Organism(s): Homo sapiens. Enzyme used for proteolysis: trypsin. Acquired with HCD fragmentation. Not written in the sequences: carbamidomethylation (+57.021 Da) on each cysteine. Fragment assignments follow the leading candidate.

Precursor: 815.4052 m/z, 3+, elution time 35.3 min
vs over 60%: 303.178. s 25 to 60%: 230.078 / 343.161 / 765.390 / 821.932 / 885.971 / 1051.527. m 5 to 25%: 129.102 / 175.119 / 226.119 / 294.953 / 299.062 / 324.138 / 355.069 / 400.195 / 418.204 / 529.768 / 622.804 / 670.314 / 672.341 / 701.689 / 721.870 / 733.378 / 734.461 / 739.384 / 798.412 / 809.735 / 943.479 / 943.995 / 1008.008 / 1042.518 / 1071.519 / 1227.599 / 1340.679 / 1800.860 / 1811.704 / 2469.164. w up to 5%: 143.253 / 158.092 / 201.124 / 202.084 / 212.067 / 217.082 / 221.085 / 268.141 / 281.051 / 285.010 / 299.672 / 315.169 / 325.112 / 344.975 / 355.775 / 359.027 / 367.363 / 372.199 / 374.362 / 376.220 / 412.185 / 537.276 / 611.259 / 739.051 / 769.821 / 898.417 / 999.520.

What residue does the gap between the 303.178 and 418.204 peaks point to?
They sit 115.026 apart, and that matches asparagine (N) with deamidation (residue mass 115.027).

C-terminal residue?
Arginine (R).

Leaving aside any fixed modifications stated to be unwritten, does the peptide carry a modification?
Yes - deamidation on N21.

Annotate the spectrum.
175.119 -> y1, 303.178 -> y3, 418.204 -> y4, 529.768 -> y11++, 622.804 -> y13++, 672.341 -> y14++, 721.870 -> y15++, 765.390 -> y16++, 821.932 -> y17++, 885.971 -> y18++, 943.479 -> y19++, 1008.008 -> y20++, 1051.527 -> y21++, 739.051 -> y22+++, 230.078 -> b2, 343.161 -> b3, 1071.519 -> b21++, 158.092 -> y1-NH3, 400.195 -> y4-H2O, 1042.518 -> y21-H2O++, 212.067 -> b2-H2O, 412.185 -> b4-H2O, 898.417 -> b8-NH3, 202.084 -> a2, 315.169 -> a3, 809.735 -> precursor-NH3+++, 201.124 -> internal-IS, 217.082 -> internal-SE

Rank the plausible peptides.
- NDISEDKLSVVGEATGGPTRN[+0.9840]GAR [0.99]